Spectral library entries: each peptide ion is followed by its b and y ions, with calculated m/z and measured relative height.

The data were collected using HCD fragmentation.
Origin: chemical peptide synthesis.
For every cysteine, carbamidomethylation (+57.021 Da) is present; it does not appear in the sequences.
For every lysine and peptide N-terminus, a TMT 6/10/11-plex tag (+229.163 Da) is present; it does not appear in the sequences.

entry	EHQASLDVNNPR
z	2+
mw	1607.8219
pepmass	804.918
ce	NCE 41
(175.12 51) <y1>
(272.17 40) <y2>
(359.21 78) <b1>
(386.21 13) <y3>
(496.27 48) <b2>
(500.26 17) <y4>
(505.76 38) <b7(2+)>
(599.33 100) <y5>
(624.33 36) <b3>
(695.37 21) <b4>
(714.35 16) <y6>
(914.47 13) <y8>
(985.51 33) <y9>
(1010.51 29) <b7>
(1113.56 15) <y10>
(1250.62 21) <y11>
//

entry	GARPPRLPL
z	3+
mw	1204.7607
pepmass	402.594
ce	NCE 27
(229.15 52) <y2>
(257.67 100) <b3(2+)>
(287.19 3) <b1>
(306.19 2) <b4(2+)>
(342.24 5) <y3>
(346.73 22) <y6(2+)>
(358.23 12) <b2>
(432.77 12) <b6(2+)>
(460.30 2) <y8(2+)>
(489.31 8) <b7(2+)>
(514.33 5) <b3>
(595.39 18) <y5>
(692.45 47) <y6>
//

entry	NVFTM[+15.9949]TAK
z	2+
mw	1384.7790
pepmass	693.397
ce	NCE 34
(344.21 100) <b1>
(348.20 1) <y4(2+)>
(376.28 47) <y1>
(443.28 91) <b2>
(447.31 51) <y2>
(548.36 33) <y3>
(590.35 54) <b3>
(691.40 34) <b4>
(695.40 6) <y4>
(796.44 13) <y5>
(838.43 5) <b5>
(939.48 4) <b6>
(943.51 12) <y6>
(1010.52 4) <b7>
(1042.58 3) <y7>
//

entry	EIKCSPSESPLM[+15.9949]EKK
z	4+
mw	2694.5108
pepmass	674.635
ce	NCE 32
(359.21 17) <b1>
(367.27 30) <y2(2+)>
(376.28 17) <y1>
(415.28 22) <b3(2+)>
(431.79 13) <y3(2+)>
(472.30 13) <b2>
(495.30 26) <b4(2+)>
(505.31 9) <y4(2+)>
(538.81 100) <b5(2+)>
(610.38 22) <y6(2+)>
(630.85 17) <b7(2+)>
(653.89 22) <y7(2+)>
(695.38 61) <b8(2+)>
(718.42 9) <y8(2+)>
(733.53 4) <y2>
(738.89 57) <b9(2+)>
(742.08 13) <y13(3+)>
(761.93 9) <y9(2+)>
(774.09 13) <b14(3+)>
(779.78 22) <y14(3+)>
(810.46 61) <y10(2+)>
(843.96 13) <b11(2+)>
(853.97 17) <y11(2+)>
(862.58 9) <y3>
(917.48 4) <b12(2+)>
(933.99 9) <y12(2+)>
(982.00 9) <b13(2+)>
(1160.63 9) <b14(2+)>
//

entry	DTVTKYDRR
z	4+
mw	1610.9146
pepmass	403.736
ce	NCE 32
(166.11 100) <y2(2+)>
(175.12 76) <y1>
(305.16 4) <y4(2+)>
(331.22 14) <y2>
(345.20 38) <b1>
(356.54 6) <y6(3+)>
(389.57 5) <y7(3+)>
(423.25 39) <y8(3+)>
(446.25 92) <y3>
(479.94 25) <b8(3+)>
(483.79 8) <y5(2+)>
(502.31 22) <b5(2+)>
(534.31 13) <y6(2+)>
(545.31 32) <b3>
(583.84 10) <y7(2+)>
(641.36 58) <b7(2+)>
//